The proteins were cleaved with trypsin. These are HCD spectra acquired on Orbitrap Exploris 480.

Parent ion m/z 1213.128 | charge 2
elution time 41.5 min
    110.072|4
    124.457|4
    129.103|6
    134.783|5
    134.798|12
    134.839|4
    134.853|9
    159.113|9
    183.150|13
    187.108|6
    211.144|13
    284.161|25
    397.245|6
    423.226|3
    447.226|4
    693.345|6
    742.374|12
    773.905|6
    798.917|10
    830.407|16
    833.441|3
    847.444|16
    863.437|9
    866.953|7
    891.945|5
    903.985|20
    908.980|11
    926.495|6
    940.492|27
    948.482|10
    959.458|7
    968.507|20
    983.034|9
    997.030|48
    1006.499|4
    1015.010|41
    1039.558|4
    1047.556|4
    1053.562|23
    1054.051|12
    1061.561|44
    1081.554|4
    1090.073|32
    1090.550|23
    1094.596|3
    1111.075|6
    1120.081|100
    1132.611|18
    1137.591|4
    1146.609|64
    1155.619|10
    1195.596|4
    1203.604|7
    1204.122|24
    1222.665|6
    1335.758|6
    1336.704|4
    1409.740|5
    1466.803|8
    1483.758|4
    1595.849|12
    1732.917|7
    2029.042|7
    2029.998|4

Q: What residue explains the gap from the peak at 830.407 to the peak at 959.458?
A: Gap 129.051: glutamate (E), residue mass 129.043.

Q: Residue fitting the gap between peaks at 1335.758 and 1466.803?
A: Between the peaks lies a gap of 131.045, matching methionine (M), for which the residue mass is 131.040.

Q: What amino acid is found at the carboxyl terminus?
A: Aspartate (D)

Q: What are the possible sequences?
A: SVPIPDSIREKLMEHFIEGID - high, 99%

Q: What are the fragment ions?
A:
1120.08: y19++
1146.61: b20++
997.03: b17++
1061.56: b18++
1015.01: y17++
1090.07: b19++
940.49: b16++
284.16: b3
1204.12: precursor-H2O++
830.41: y7
183.15: int. PI-CO
211.14: int. PI
1595.85: b14
908.98: y15++
159.11: a2
1466.80: b13
2029.04: y17
1732.92: b15
959.46: y8
866.95: b15++
1335.76: b12
187.11: b2
1111.08: y19-H2O++
397.25: b4
1222.67: b11
693.35: y6
110.07: immonium H
447.23: int. FIEG
1137.59: b20-H2O++
1006.50: y17-NH3++
1081.55: b19-NH3++
1094.60: b10
423.23: int. PIPD